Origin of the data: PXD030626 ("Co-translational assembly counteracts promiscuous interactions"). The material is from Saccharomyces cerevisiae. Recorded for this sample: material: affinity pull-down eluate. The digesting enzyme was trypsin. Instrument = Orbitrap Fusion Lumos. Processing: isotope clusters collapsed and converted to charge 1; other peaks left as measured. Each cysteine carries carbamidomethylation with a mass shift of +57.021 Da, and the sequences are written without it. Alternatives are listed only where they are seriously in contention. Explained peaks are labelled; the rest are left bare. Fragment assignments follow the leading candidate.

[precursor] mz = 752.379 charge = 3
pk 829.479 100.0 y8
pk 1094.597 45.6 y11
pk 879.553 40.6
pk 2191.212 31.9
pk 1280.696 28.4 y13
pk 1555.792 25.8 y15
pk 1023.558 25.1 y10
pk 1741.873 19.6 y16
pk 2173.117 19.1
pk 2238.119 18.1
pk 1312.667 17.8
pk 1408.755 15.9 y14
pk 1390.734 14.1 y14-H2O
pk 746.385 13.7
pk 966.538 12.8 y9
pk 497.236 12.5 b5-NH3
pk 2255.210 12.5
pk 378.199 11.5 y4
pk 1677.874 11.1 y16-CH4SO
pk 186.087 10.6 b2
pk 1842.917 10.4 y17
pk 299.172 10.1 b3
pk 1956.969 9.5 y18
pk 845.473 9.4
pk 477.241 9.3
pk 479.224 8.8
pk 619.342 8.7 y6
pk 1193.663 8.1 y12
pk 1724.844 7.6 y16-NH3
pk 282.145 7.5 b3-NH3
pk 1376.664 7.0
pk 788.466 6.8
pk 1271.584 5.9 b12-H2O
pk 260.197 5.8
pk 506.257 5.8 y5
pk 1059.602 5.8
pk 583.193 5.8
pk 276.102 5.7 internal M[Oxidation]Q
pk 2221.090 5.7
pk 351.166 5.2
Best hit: QGLNTWM[Oxidation]QSVAGHPLLQSGSK
Estimated probability: 98%
Close rivals: none
Explained intensity: 65%; Bond coverage: 15 of 20; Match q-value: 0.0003; Source protein: Sorting nexin-3 (SNX3, Q08826); Organism: Saccharomyces cerevisiae; Measured neutral mass: 2254.115 Da; Order not shown by the fragments: Q1-G2, P14-L15, S18-K21